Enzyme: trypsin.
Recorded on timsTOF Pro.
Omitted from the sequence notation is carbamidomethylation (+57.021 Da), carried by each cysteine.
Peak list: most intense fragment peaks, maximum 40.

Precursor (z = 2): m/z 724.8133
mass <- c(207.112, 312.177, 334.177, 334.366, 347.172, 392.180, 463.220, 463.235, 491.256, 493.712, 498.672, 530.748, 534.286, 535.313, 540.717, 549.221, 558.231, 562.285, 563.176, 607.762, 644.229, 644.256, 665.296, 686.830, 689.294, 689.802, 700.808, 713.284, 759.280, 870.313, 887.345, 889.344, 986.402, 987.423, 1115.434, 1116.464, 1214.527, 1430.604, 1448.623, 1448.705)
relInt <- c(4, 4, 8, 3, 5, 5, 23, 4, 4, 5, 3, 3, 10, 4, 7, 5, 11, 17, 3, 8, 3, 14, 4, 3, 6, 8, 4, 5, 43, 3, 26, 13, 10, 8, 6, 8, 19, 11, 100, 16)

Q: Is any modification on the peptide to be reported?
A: Yes, record deamidation on N7.

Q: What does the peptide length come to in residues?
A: The peptide is 12 residues long.

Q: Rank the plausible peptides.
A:
1. AYVEVQN(deam)GCDHR [99%]

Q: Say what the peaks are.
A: 207.11 a(2) | 312.18 y(2) | 334.18 b(3) | 392.18 internal YVE | 463.22 b(4) | 493.71 y(8)^2 | 549.22 y(9)-H2O^2 | 558.23 y(9)^2 | 562.29 b(5) | 607.76 y(10)^2 | 644.26 y(5) | 689.29 y(11)^2 | 689.80 y(11)^2 13C | 759.28 y(6) | 870.31 y(7)-NH3 | 887.35 y(7) | 986.40 y(8) | 1115.43 y(9) | 1214.53 y(10) | 1448.62 p